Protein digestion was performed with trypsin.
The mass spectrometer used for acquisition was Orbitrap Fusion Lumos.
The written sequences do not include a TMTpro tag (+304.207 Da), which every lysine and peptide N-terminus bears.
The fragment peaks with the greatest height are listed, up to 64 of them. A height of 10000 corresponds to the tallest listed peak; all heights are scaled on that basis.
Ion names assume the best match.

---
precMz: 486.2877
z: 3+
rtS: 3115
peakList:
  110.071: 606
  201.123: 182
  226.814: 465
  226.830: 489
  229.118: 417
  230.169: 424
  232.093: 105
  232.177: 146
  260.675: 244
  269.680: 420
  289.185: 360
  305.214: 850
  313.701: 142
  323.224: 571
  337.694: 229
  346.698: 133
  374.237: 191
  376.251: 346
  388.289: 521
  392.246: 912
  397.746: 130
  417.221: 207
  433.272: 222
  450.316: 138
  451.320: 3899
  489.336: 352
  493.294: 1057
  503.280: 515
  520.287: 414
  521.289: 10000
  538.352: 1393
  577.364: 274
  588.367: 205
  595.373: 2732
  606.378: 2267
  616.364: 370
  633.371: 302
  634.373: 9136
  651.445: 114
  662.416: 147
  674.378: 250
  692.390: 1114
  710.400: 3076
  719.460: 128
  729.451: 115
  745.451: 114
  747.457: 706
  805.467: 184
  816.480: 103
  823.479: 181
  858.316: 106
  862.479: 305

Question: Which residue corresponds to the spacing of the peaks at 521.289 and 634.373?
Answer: Peak-to-peak difference 113.084; matches leucine or isoleucine (L/I), residue mass 113.084.

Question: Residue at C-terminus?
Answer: It is lysine (K).

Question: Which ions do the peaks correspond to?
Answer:
- y1 +K, 451.320
- y2 +S, 538.352
- y2++, 269.680
- y3 +G, 595.373
- y4 +D, 710.400
- y5 +I, 823.479
- b1 +S, 392.246
- b2 +E, 521.289
- b3 +I, 634.373
- b4 +I, 747.457
- b5 +D, 862.479
- y2-H2O++, 260.675
- y3-H2O, 577.364
- y3-H2O++, 289.185
- y4-H2O, 692.390
- y4-H2O++, 346.698
- y5-H2O, 805.467
- b2-H2O, 503.280
- b3-H2O, 616.364
- b4-H2O, 729.451
- a2, 493.294
- a3, 606.378
- a4, 719.460
- internal ID-CO, 201.123
- internal ID, 229.118
- cleaved tag, 305.214

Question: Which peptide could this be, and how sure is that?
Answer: SEIIDGSK
Posterior probability: 99%
Runners-up: none found

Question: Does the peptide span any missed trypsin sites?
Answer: Zero.

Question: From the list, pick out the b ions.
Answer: b1, b2, b3, b4 and b5.